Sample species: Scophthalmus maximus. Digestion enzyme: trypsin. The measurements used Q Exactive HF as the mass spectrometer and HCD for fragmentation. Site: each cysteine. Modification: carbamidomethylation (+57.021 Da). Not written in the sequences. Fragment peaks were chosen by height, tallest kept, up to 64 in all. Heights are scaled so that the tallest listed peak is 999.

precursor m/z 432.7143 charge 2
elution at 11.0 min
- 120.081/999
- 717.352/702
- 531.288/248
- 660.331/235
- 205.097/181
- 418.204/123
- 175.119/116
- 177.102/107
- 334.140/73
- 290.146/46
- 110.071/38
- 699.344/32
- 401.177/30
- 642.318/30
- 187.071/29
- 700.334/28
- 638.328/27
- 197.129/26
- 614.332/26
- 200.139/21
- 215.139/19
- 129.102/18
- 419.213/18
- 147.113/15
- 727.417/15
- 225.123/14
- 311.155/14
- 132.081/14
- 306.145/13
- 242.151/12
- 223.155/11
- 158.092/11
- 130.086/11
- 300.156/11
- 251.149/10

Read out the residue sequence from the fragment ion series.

At charge 2+, a precursor m/z of 432.7143 gives a neutral mass of 863.414 Da.

y ions read from the C-terminal end; the starting point is water plus a proton (19.018):
y1 175.119: +156.101 = R
y2 290.146: +115.027 = D
y3 418.204: +128.058 = Q
y4 531.288: +113.084 = L/I
y5 660.331: +129.043 = E
y6 717.352: +57.021 = G
MH+ minus the last y ion: 147.07 = F

b ladder, read from the N-terminal end, beginning with a proton (1.007):
b2 205.097: +204.090 = a gap that fits F + G (order open)
b3 334.140: +129.043 = E

FGELQDR, calculated mass 863.414 Da, is the peptide that was matched. The steps do not tell L from I, so the letters chosen there are not shown by the ladders.

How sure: 99%
Fragment matches: 120.081 = F immonium, 717.352 = y6, 531.288 = y4, 660.331 = y5, 205.097 = b2, 418.204 = y3, 175.119 = y1, 177.102 = a2, 334.140 = b3, 290.146 = y2, 699.344 = y6-H2O, 401.177 = y3-NH3, 642.318 = y5-H2O, 187.071 = internal GE, 306.145 = a3, 242.151 = internal LQ, 158.092 = y1-NH3, 300.156 = internal GEL